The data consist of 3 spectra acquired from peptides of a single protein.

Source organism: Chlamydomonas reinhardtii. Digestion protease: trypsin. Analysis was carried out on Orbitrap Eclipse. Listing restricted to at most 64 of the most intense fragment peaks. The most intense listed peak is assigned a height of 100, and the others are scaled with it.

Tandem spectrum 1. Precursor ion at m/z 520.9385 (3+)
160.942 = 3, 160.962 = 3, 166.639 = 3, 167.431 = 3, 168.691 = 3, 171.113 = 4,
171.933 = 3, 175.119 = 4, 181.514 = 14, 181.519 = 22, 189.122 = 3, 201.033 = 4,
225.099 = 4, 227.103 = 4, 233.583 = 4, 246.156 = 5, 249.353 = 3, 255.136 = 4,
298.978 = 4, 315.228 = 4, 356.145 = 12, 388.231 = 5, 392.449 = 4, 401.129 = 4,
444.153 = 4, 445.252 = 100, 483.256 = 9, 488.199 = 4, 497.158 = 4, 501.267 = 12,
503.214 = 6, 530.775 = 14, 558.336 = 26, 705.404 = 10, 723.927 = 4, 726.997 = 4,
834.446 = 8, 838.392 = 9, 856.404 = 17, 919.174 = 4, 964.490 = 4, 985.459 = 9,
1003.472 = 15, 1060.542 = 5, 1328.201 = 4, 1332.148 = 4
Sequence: LGGTATPEEFLGAAAR, probability 99%
Assigned peaks:
160.942 = 3 "unknown", 160.962 = 3 "unknown", 166.639 = 3 "unknown", 167.431 = 3 "unknown", 168.691 = 3 "unknown", 171.113 = 4 "b2+",
171.933 = 3 "unknown", 175.119 = 4 "y1+", 181.514 = 14 "unknown", 181.519 = 22 "unknown", 189.122 = 3 "unknown", 201.033 = 4 "unknown",
225.099 = 4 "unknown", 227.103 = 4 "internal-PE", 233.583 = 4 "unknown", 246.156 = 5 "y2+", 249.353 = 3 "unknown", 255.136 = 4 "unknown",
298.978 = 4 "unknown", 315.228 = 4 "unknown", 356.145 = 12 "internal-PEE", 388.231 = 5 "y4+", 392.449 = 4 "unknown", 401.129 = 4 "unknown",
444.153 = 4 "unknown", 445.252 = 100 "y5+", 483.256 = 9 "b6-H2O+", 488.199 = 4 "unknown", 497.158 = 4 "unknown", 501.267 = 12 "b6+",
503.214 = 6 "internal-PEEF", 530.775 = 14 "y10++", 558.336 = 26 "y6+", 705.404 = 10 "y7+", 723.927 = 4 "unknown", 726.997 = 4 "unknown",
834.446 = 8 "y8+", 838.392 = 9 "b9-H2O+", 856.404 = 17 "b9+", 919.174 = 4 "unknown", 964.490 = 4 "unknown", 985.459 = 9 "b10-H2O+",
1003.472 = 15 "b10+", 1060.542 = 5 "y10+", 1328.201 = 4 "unknown", 1332.148 = 4 "unknown"

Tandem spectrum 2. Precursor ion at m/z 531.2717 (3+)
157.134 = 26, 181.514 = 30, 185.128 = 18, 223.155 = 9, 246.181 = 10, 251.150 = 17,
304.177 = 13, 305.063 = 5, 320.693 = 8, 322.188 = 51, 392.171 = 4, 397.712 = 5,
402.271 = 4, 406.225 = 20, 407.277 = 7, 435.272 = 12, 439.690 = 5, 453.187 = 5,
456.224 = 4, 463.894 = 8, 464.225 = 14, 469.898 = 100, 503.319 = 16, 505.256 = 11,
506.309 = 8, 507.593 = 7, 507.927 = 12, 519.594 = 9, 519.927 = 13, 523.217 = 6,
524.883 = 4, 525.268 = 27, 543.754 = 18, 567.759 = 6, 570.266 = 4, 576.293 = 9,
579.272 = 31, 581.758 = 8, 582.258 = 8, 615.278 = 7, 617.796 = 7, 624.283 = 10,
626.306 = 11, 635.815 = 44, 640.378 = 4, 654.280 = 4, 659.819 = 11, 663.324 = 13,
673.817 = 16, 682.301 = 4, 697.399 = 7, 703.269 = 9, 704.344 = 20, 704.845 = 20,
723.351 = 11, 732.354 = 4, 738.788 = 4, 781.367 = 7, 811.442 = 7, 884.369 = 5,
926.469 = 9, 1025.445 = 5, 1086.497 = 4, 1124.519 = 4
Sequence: ALHLAC(cam)DNGHTGVVK, probability 99%
Assigned peaks:
157.134 = 26 "a2+", 181.514 = 30 "unknown", 185.128 = 18 "b2+", 223.155 = 9 "internal-LH-CO", 246.181 = 10 "y2+", 251.150 = 17 "internal-LH",
304.177 = 13 "b3-H2O+", 305.063 = 5 "unknown", 320.693 = 8 "y6++", 322.188 = 51 "b3+", 392.171 = 4 "unknown", 397.712 = 5 "y8-NH3++",
402.271 = 4 "y4+", 406.225 = 20 "y8++", 407.277 = 7 "a4+", 435.272 = 12 "b4+", 439.690 = 5 "unknown", 453.187 = 5 "unknown",
456.224 = 4 "unknown", 463.894 = 8 "unknown", 464.225 = 14 "unknown", 469.898 = 100 "y13+++", 503.319 = 16 "y5+", 505.256 = 11 "unknown",
506.309 = 8 "b5+", 507.593 = 7 "y14+++", 507.927 = 12 "y14+++ iso1", 519.594 = 9 "unknown", 519.927 = 13 "unknown", 523.217 = 6 "unknown",
524.883 = 4 "unknown", 525.268 = 27 "p-H2O+++", 543.754 = 18 "y10++", 567.759 = 6 "unknown", 570.266 = 4 "y11-H2O++", 576.293 = 9 "unknown",
579.272 = 31 "y11++", 581.758 = 8 "unknown", 582.258 = 8 "unknown", 615.278 = 7 "b12-H2O++", 617.796 = 7 "unknown", 624.283 = 10 "b12++",
626.306 = 11 "unknown", 635.815 = 44 "y12++", 640.378 = 4 "y6+", 654.280 = 4 "unknown", 659.819 = 11 "unknown", 663.324 = 13 "unknown",
673.817 = 16 "b13++", 682.301 = 4 "unknown", 697.399 = 7 "y7+", 703.269 = 9 "unknown", 704.344 = 20 "y13++", 704.845 = 20 "y13++ iso1",
723.351 = 11 "b14++", 732.354 = 4 "unknown", 738.788 = 4 "unknown", 781.367 = 7 "b7+", 811.442 = 7 "y8+", 884.369 = 5 "unknown",
926.469 = 9 "y9+", 1025.445 = 5 "unknown", 1086.497 = 4 "y10+", 1124.519 = 4 "unknown"

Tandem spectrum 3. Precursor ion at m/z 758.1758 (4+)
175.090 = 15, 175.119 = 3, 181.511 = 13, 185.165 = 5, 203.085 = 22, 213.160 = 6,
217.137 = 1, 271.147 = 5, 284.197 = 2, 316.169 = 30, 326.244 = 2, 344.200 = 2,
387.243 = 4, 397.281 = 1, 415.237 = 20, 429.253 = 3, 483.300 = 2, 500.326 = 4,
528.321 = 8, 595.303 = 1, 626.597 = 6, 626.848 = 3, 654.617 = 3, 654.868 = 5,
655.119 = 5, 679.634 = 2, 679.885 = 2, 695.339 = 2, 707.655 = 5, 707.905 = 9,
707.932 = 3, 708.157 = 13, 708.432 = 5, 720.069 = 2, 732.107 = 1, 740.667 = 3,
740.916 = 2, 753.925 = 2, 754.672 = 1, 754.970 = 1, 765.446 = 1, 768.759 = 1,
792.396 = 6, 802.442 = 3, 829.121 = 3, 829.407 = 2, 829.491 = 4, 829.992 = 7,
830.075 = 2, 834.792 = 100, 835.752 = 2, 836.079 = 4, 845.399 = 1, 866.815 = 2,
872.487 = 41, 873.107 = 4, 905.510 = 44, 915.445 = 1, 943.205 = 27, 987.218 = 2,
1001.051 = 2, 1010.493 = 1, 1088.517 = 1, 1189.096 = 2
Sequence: AMIVLPTFRPMDKDFSAVVRPLLGTVR, probability 99%
Assigned peaks:
175.090 = 15 "a2+", 175.119 = 3 "y1+", 181.511 = 13 "unknown", 185.165 = 5 "internal-IV-CO", 203.085 = 22 "b2+", 213.160 = 6 "internal-IV",
217.137 = 1 "unknown", 271.147 = 5 "unknown", 284.197 = 2 "internal-LLG", 316.169 = 30 "b3+", 326.244 = 2 "internal-IVL", 344.200 = 2 "internal-MIV",
387.243 = 4 "a4+", 397.281 = 1 "unknown", 415.237 = 20 "b4+", 429.253 = 3 "unknown", 483.300 = 2 "unknown", 500.326 = 4 "a5+",
528.321 = 8 "b5+", 595.303 = 1 "unknown", 626.597 = 6 "unknown", 626.848 = 3 "unknown", 654.617 = 3 "unknown", 654.868 = 5 "unknown",
655.119 = 5 "unknown", 679.634 = 2 "unknown", 679.885 = 2 "unknown", 695.339 = 2 "unknown", 707.655 = 5 "y25++++", 707.905 = 9 "y25++++ iso1",
707.932 = 3 "y13++", 708.157 = 13 "y25++++ iso2", 708.432 = 5 "y13++ iso1", 720.069 = 2 "unknown", 732.107 = 1 "unknown", 740.667 = 3 "unknown",
740.916 = 2 "unknown", 753.925 = 2 "p-NH3++++", 754.672 = 1 "unknown", 754.970 = 1 "unknown", 765.446 = 1 "y14++", 768.759 = 1 "y20+++",
792.396 = 6 "unknown", 802.442 = 3 "y21+++", 829.121 = 3 "b22+++", 829.407 = 2 "unknown", 829.491 = 4 "y15++", 829.992 = 7 "y15++ iso1",
830.075 = 2 "unknown", 834.792 = 100 "y22+++", 835.752 = 2 "unknown", 836.079 = 4 "unknown", 845.399 = 1 "unknown", 866.815 = 2 "b23+++",
872.487 = 41 "y23+++", 873.107 = 4 "unknown", 905.510 = 44 "y24+++", 915.445 = 1 "unknown", 943.205 = 27 "y25+++", 987.218 = 2 "unknown",
1001.051 = 2 "y18++", 1010.493 = 1 "unknown", 1088.517 = 1 "unknown", 1189.096 = 2 "unknown"

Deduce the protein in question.
Heterokaryon incompatibility domain-containing protein (CHLRE_05g245500v5, A0A2K3DS71).